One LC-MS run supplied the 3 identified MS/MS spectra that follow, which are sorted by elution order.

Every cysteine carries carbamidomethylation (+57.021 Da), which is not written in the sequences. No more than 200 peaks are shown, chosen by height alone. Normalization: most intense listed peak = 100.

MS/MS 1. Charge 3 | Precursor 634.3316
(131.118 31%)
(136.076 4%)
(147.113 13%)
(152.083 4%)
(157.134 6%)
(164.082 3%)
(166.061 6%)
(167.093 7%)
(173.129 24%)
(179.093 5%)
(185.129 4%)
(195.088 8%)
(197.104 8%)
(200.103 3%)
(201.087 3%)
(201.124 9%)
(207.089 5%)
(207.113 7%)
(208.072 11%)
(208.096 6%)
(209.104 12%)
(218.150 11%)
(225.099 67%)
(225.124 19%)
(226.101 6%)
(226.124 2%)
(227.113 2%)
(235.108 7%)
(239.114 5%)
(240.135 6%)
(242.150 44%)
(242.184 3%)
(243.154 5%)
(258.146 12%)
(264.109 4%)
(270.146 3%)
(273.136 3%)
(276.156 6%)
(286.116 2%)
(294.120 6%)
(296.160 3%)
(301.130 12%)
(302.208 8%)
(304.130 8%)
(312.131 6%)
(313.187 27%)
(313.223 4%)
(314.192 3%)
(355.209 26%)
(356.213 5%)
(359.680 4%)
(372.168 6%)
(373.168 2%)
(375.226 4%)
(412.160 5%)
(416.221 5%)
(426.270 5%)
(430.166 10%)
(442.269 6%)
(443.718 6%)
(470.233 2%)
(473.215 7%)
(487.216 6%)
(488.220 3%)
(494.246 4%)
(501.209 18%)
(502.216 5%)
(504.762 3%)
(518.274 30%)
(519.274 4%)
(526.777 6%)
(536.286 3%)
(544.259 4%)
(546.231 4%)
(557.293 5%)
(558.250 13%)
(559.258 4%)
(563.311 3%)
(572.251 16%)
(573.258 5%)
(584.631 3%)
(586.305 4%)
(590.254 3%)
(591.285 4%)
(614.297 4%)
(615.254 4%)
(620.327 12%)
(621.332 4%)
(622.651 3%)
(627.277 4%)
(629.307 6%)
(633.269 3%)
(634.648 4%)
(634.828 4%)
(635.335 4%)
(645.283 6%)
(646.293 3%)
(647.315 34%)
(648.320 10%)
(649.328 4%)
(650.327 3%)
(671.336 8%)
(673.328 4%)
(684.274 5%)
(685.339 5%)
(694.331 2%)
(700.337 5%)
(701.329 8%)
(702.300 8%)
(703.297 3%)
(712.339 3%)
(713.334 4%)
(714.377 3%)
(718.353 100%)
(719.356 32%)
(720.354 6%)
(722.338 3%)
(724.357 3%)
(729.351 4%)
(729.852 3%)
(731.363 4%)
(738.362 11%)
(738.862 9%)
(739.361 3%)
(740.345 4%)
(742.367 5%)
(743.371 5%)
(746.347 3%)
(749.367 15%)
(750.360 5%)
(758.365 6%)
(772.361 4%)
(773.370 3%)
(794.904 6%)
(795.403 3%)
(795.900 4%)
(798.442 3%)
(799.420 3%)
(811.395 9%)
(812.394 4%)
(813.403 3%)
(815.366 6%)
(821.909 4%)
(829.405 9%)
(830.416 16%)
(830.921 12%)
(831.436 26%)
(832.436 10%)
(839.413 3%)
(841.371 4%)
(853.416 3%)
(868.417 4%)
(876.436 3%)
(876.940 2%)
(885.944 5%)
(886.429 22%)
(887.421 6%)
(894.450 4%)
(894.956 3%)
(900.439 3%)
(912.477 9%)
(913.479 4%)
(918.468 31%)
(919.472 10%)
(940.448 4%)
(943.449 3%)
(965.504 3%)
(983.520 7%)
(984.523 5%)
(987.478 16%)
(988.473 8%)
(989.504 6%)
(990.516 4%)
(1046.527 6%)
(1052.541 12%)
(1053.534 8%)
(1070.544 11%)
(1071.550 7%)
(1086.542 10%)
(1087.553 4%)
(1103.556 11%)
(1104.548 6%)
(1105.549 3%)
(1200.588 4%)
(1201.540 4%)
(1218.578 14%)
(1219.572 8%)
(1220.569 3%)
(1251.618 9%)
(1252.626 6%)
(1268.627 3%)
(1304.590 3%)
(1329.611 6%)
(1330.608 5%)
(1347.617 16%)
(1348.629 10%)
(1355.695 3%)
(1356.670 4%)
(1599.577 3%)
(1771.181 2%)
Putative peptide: LQALKEDGGASLAEYHAK
Match probability: 99%
Lower-ranked matches: none found
Precursor mass error: +2.1 ppm
Ion assignments:
mz,ion
147.113,y1
218.150,y2
355.209,y3
518.274,y4
647.315,y5
718.353,y6
359.680,y6^2
831.436,y7
416.221,y7^2
918.468,y8
989.504,y9
1046.527,y10
1103.556,y11
1218.578,y12
1347.617,y13
738.362,y14^2
794.904,y15^2
830.416,y16^2
894.450,y17^2
242.150,b2
313.187,b3
426.270,b4
798.442,b7
912.477,b9
983.520,b10
1070.544,b11
201.124,y2-NH3
629.307,y5-H2O
700.337,y6-H2O
701.329,y6-NH3
1201.540,y12-NH3
1329.611,y13-H2O
729.351,y14-H2O^2
821.909,y16-NH3^2
885.944,y17-NH3^2
225.124,b2-NH3
296.160,b3-NH3
965.504,b10-H2O
1052.541,b11-H2O
526.777,b11-H2O^2
157.134,internal AL-CO
185.129,internal AL
200.103,internal QA
201.087,internal AE
209.104,internal HA
240.135,internal KE-H2O
242.184,internal LK
258.146,internal KE
273.136,internal YH-CO
301.130,internal YH
313.223,internal ALK
372.168,internal YHA
442.269,internal ALKE
501.209,internal AEYH
136.076,Imm-Y
226.124,b2-NH3+i
243.154,b2+i
314.192,b3+i
356.213,y3+i
373.168,internal YHA+i
502.216,internal AEYH+i
519.274,y4+i
648.320,y5+i
649.328,y5+2i
650.327,y5+3i
719.356,y6+i
720.354,y6+2i
729.852,y14-H2O^2+i
738.862,y14^2+i
739.361,y14^2+2i
795.403,y15^2+i
795.900,y15^2+2i
830.921,y16^2+i
832.436,y7+i
894.956,y17^2+i
913.479,b9+i
919.472,y8+i
984.523,b10+i
1071.550,b11+i
1219.572,y12+i
1220.569,y12+2i
1330.608,y13-H2O+i
1348.629,y13+i

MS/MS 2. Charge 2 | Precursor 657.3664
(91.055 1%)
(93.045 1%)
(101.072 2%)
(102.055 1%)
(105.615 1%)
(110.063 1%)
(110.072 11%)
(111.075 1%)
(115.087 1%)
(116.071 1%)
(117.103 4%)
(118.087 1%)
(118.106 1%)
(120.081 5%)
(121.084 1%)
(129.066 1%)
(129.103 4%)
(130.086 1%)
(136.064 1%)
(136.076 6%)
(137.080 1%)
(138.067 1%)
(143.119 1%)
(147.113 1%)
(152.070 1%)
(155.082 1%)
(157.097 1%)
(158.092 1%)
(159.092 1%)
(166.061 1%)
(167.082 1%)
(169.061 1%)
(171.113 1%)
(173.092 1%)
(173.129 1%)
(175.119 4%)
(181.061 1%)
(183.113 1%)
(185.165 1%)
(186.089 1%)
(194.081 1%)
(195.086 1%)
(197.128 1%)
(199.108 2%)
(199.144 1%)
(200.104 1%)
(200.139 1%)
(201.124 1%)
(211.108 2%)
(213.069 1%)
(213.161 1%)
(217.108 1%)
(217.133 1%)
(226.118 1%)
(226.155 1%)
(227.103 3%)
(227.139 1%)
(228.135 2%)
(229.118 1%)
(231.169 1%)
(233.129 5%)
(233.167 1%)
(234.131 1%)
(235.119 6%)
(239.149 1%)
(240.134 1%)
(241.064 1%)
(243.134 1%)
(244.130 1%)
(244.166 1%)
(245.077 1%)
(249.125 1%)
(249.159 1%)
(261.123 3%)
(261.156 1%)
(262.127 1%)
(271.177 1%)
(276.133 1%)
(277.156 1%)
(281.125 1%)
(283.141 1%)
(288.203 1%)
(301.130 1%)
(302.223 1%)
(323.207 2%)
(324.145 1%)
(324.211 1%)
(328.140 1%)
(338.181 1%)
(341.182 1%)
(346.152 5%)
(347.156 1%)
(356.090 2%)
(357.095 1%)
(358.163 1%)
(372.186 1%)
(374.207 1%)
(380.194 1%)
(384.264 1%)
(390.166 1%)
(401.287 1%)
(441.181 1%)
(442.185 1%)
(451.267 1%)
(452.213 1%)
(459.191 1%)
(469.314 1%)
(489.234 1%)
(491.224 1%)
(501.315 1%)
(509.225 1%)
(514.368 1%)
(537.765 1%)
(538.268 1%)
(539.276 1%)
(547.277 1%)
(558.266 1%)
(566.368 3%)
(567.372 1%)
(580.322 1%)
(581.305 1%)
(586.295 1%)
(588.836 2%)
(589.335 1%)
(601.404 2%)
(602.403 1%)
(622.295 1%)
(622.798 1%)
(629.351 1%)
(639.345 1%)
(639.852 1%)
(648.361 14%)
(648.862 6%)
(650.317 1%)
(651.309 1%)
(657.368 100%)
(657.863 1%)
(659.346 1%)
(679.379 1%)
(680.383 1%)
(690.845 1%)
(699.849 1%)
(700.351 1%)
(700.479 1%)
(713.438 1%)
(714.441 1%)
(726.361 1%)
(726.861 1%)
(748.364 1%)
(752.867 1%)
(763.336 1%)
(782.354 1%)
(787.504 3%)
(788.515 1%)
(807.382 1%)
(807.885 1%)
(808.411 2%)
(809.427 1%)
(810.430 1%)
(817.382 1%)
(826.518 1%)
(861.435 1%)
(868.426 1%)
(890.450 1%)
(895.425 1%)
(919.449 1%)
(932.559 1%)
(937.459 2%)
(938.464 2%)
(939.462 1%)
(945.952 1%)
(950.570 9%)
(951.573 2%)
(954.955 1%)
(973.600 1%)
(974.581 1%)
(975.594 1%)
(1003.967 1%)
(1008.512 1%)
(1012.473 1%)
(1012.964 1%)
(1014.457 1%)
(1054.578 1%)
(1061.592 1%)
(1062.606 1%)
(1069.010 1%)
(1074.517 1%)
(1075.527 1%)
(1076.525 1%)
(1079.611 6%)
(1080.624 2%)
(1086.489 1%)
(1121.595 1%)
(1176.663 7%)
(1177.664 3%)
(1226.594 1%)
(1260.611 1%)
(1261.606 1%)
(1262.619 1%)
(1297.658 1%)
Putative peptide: HPEYSVSLLLR
Match probability: 99%
Lower-ranked matches: none found
Precursor mass error: +3.3 ppm
Ion assignments:
mz,ion
175.119,y1
288.203,y2
401.287,y3
514.368,y4
601.404,y5
700.479,y6
787.504,y7
950.570,y8
1079.611,y9
1176.663,y10
588.836,y10^2
235.119,b2
158.092,y1-NH3
271.177,y2-NH3
384.264,y3-NH3
932.559,y8-H2O
1061.592,y9-H2O
580.322,y10-NH3^2
217.108,b2-H2O
346.152,b3-H2O
782.354,b7-H2O
895.425,b8-H2O
1008.512,b9-H2O
1121.595,b10-H2O
648.361,precursor-H2O^2
657.368,precursor^2
173.129,internal SL-CO
183.113,internal SL-H2O
199.108,internal PE-CO
201.124,internal SL
227.103,internal PE
390.166,internal PEY
102.055,Imm-E
110.072,Imm-H
136.076,Imm-Y
111.075,Imm-H+i
137.080,Imm-Y+i
347.156,b3-H2O+i
589.335,y10^2+i
602.403,y5+i
648.862,precursor-H2O^2+i
951.573,y8+i
1177.664,y10+i

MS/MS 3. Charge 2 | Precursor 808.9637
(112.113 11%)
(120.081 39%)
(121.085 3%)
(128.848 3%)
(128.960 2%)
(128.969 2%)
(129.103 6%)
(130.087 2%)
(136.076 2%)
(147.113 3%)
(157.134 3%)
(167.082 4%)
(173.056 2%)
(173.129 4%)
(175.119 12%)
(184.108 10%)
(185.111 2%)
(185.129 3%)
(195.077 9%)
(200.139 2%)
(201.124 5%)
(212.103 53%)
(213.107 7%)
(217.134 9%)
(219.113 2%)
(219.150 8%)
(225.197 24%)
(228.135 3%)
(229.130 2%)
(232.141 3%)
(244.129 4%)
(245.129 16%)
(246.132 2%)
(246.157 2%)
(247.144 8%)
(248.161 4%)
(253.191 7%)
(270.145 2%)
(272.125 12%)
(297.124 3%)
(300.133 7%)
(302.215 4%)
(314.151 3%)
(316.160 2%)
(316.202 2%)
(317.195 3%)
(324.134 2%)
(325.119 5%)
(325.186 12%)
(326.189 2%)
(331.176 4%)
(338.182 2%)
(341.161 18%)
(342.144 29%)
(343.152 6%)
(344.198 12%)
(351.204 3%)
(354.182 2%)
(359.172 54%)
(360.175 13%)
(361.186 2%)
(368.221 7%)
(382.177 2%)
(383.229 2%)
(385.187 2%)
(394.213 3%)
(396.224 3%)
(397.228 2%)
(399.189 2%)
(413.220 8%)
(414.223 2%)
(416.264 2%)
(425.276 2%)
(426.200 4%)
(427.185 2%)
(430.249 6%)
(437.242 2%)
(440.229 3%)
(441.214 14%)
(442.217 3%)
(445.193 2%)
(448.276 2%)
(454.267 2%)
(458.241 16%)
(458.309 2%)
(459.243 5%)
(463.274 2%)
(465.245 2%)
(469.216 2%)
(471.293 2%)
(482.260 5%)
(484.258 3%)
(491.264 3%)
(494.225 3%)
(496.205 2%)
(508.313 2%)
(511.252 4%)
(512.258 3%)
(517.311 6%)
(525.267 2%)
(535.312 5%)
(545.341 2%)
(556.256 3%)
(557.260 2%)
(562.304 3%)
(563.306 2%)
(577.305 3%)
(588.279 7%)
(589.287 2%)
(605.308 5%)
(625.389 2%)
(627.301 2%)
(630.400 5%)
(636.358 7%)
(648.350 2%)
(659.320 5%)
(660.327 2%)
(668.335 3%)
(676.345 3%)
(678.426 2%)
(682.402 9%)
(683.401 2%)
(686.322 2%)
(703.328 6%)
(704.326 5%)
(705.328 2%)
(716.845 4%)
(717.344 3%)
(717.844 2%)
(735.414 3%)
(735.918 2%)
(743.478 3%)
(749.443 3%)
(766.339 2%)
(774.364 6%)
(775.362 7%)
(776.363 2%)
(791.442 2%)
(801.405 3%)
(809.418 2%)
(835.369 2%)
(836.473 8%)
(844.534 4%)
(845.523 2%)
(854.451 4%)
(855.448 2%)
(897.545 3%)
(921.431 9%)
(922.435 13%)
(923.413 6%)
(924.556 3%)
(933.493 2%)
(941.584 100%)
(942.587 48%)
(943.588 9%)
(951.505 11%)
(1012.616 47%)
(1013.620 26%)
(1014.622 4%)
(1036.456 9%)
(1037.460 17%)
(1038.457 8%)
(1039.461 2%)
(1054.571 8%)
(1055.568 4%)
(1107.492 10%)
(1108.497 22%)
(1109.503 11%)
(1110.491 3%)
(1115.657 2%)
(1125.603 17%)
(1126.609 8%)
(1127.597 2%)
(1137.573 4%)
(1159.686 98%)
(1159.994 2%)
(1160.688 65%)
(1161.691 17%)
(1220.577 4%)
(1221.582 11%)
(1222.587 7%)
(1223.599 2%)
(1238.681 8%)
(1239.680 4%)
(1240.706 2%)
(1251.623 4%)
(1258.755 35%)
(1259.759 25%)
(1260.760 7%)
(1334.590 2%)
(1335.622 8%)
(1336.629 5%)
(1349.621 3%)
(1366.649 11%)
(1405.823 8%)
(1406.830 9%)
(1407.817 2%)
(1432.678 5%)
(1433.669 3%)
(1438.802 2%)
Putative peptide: NPFVFAPTLLTVAAR
Match probability: 99%
Lower-ranked matches: none found
Precursor mass error: +2.6 ppm
Ion assignments:
mz,ion
175.119,y1
246.157,y2
317.195,y3
416.264,y4
517.311,y5
630.400,y6
743.478,y7
844.534,y8
941.584,y9
471.293,y9^2
1012.616,y10
1159.686,y11
1258.755,y12
1405.823,y13
212.103,b2
359.172,b3
458.241,b4
605.308,b5
676.345,b6
229.130,y2-NH3
924.556,y9-NH3
195.077,b2-NH3
341.161,b3-H2O
342.144,b3-NH3
440.229,b4-H2O
441.214,b4-NH3
588.279,b5-NH3
659.320,b6-NH3
184.108,a2
331.176,a3
648.350,a6
173.129,internal TV-CO
201.124,internal TV
217.134,internal PF-CO
219.113,internal FA
219.150,internal FV-CO
245.129,internal PF
247.144,internal FV
270.145,internal APT
344.198,internal PFV
383.229,internal APTL
394.213,internal FVF
425.276,internal PTLL
491.264,internal PFVF
562.304,internal PFVFA
625.389,internal PTLLTV
120.081,Imm-F
121.085,Imm-F+i
185.111,a2+i
213.107,b2+i
246.132,internal PF+i
360.175,b3+i
442.217,b4-NH3+i
459.243,b4+i
563.306,internal PFVFA+i
589.287,b5-NH3+i
660.327,b6-NH3+i
942.587,y9+i
943.588,y9+2i
1013.620,y10+i
1014.622,y10+2i
1160.688,y11+i
1161.691,y11+2i
1259.759,y12+i
1260.760,y12+2i
1406.830,y13+i
Looks chimeric with: IAPNLADFAFSMYR (2+, m/z 808.40): b2 185.129, y2 338.182, b4 396.224, y4 556.256, y5 703.328, y6 774.364, y7 921.431, y8 1036.456, y9 1107.492, y10 1220.577

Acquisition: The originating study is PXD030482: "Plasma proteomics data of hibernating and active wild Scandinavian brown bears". Organism of origin: Ursus arctos arctos. Experimental condition: material: blood plasma (EDTA); extract: 50K MWCO filter permeate. Protease used: trypsin. The spectra come from Q Exactive HF, and fragmentation was by HCD.